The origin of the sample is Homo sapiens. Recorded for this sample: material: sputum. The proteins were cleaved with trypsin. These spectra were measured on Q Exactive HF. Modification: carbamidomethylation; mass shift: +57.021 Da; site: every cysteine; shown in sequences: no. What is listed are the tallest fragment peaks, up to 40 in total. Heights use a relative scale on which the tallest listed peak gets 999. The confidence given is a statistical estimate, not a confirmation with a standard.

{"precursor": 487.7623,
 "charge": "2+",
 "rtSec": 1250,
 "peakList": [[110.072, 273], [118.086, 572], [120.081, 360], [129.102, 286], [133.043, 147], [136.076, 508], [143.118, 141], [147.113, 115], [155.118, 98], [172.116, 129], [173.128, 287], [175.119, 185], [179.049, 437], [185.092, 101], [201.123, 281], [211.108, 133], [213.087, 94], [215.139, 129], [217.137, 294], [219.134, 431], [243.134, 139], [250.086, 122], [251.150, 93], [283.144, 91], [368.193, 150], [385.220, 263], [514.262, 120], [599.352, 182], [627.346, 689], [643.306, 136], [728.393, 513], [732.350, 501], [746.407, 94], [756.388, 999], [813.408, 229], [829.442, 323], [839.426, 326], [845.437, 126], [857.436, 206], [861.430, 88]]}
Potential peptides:
  LDRLEETV: 0.99
Molecular formula: C41H71N11O16 | Theoretical neutral mass: 973.5080 Da | Mass error: +2.1 ppm | Explained intensity: 54% | Bonds covered: 6 of 7 | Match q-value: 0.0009 | Specificity: one end was not made by the enzyme | Order not shown by the fragments: L4-E5
Labelled peaks:
y1	118.086
y2	219.134
y6	746.407
y7	861.430
b3	385.220
b5	627.346
b6	756.388
b7	857.436
y6-H2O	728.393
b2-H2O	211.108
b3-NH3	368.193
b7-H2O	839.426
a2	201.123
a5	599.352
a7	829.442
internal LE-CO	215.139
internal LE	243.134
internal DRLE	514.262